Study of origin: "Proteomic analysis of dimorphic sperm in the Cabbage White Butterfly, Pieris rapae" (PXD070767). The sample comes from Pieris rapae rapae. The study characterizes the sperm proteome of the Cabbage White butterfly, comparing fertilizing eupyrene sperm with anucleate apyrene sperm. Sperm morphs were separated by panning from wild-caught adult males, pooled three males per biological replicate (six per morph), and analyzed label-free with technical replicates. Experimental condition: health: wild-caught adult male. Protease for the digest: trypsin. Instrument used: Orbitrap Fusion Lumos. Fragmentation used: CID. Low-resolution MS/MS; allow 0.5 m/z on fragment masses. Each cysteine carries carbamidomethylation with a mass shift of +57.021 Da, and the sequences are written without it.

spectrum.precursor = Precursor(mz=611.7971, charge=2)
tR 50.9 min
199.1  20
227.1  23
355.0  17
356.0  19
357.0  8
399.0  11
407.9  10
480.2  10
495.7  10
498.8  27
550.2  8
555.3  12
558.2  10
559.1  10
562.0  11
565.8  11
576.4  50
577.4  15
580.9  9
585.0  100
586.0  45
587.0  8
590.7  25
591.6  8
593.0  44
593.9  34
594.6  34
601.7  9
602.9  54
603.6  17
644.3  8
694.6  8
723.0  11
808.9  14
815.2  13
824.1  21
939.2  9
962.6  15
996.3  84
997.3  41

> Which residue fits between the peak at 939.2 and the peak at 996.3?
Difference 57.1, in line with glycine (G) (residue mass 57.0).

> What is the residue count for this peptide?
Its length is 11 residues.

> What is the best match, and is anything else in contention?
LIGDGCQAFNK, almost certain, 99%

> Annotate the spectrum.
407.9: y3, 824.1: y7, 939.2: y8, 996.3: y9, 498.8: y9^2, 555.3: y10^2, 227.1: b2, 399.0: b4, 815.2: b8, 199.1: a2, 602.9: precursor-H2O^2, 997.3: y9+i

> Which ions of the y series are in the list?
y3, y7, y8, y9 and y10.

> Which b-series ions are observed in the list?
b2, b4 and b8.